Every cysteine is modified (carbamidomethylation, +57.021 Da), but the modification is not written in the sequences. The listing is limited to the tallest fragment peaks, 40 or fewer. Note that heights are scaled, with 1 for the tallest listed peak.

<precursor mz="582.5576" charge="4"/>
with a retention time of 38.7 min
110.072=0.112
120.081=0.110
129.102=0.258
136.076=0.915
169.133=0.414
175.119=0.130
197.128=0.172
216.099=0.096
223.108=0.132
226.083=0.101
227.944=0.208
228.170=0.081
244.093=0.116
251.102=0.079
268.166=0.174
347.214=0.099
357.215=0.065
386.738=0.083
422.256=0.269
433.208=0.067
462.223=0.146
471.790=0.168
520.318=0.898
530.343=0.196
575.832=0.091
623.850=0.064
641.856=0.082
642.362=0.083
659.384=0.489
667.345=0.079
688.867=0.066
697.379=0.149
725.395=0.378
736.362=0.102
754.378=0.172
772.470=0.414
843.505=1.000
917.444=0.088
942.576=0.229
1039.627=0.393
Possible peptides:
1. VKEFYSYQNEPVAIENLKR	0.99
Modifications: none; Elemental formula: C106H163N27O32; Mass error: +2.4 ppm; Cleavages seen: 13 of 18; Source protein: Microsomal triglyceride transfer protein large subunit (MTTP, G5AP62); Protein positions: 132-150; Species: Heterocephalus glaber; Neutral mass: 2326.201 Da; Order taken from the database: V1-K2, F4-Y5, N9-E10, N16-K18
Peak assignments: imm. F = 120.081; imm. Y = 136.076; int. PV-CO = 169.133; y1 = 175.119; int. PV = 197.128; int. NE-CO = 216.099; int. YS-CO = 223.108; int. NE-H2O = 226.083; b2 = 228.170; int. NE = 244.093; int. YS = 251.102; int. PVA = 268.166; y9 3+ = 347.214; b3 = 357.215; y6 2+ = 386.738; y7 2+ = 422.256; y8 2+ = 471.790; y9 2+ = 520.318; y4 = 530.343; y10-H2O 2+ = 575.832; y11 2+ = 641.856; y5-NH3 = 642.362; y5 = 659.384; b5 = 667.345; y12-NH3 2+ = 697.379; b6-H2O = 736.362; b6 = 754.378; y6 = 772.470; y7 = 843.505; b7 = 917.444; y8 = 942.576; y9 = 1039.627

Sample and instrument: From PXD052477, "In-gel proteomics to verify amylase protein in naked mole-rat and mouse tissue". Organisms in this study: Mus musculus and Heterocephalus glaber. Experimental condition: extract: in-gel tryptic digest. The digestion used trypsin. Acquisition details: instrument Orbitrap Exploris 480, fragmentation HCD.